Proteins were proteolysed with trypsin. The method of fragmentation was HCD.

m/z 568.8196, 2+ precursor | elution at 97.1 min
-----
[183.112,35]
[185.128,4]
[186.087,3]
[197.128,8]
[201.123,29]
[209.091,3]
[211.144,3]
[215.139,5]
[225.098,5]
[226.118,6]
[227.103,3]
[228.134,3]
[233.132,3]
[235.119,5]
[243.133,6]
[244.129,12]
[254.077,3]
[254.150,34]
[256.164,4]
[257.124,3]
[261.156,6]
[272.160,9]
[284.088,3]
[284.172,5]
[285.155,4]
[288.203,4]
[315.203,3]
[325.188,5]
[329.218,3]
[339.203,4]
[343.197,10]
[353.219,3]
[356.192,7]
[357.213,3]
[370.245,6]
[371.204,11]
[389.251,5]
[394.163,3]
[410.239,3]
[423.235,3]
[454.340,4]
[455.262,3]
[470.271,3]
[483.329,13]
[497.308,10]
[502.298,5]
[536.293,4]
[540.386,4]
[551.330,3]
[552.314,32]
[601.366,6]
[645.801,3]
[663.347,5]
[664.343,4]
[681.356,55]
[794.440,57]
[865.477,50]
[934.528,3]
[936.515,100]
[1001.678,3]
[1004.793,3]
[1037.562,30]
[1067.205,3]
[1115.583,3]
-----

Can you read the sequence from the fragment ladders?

Taking the precursor at m/z 568.8196 with its charge of 2+, we get a neutral mass of 1135.625 Da.

y ions read from the C-terminal end; the starting point is water plus a proton (19.018):
y2 288.203: +269.185 = possibly L/I + R (order not shown)
y3 389.251: +101.048 = T
y4 552.314: +163.063 = Y
y5 681.356: +129.042 = E
y6 794.440: +113.084 = L/I
y7 865.477: +71.037 = A
y8 936.515: +71.038 = A
y9 1037.562: +101.047 = T
Last y ion to whole peptide (MH+): 99.07 = V

b ladder (N-terminus first), start = proton (1.007):
b2 201.123: +200.116 = possibly L/I + S, or T + V (order not shown)
b3 272.160: +71.037 = A
b4 343.197: +71.037 = A

These singly charged ions give only part of the sequence: VTAALEYT<269.185>. Mass does not tell L from I, so L stands for either.

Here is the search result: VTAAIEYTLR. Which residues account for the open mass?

269.185 = LR (calculated 269.185)
Whole peptide: calculated 1135.624 Da, measured 1135.625.

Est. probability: 0.99
Peak labels: 288.203 -> y2 | 389.251 -> y3 | 552.314 -> y4 | 681.356 -> y5 | 794.440 -> y6 | 865.477 -> y7 | 936.515 -> y8 | 1037.562 -> y9 | 201.123 -> b2 | 272.160 -> b3 | 343.197 -> b4 | 663.347 -> y5-H2O | 183.112 -> b2-H2O | 254.150 -> b3-H2O | 325.188 -> b4-H2O | 315.203 -> a4 | 185.128 -> int(AI) | 197.128 -> int(TL-H2O) | 215.139 -> int(TL) | 226.118 -> int(TAA-H2O) | 243.133 -> int(IE) | 244.129 -> int(TAA) | 256.164 -> int(AAI) | 357.213 -> int(TAAI) | 394.163 -> int(EYT)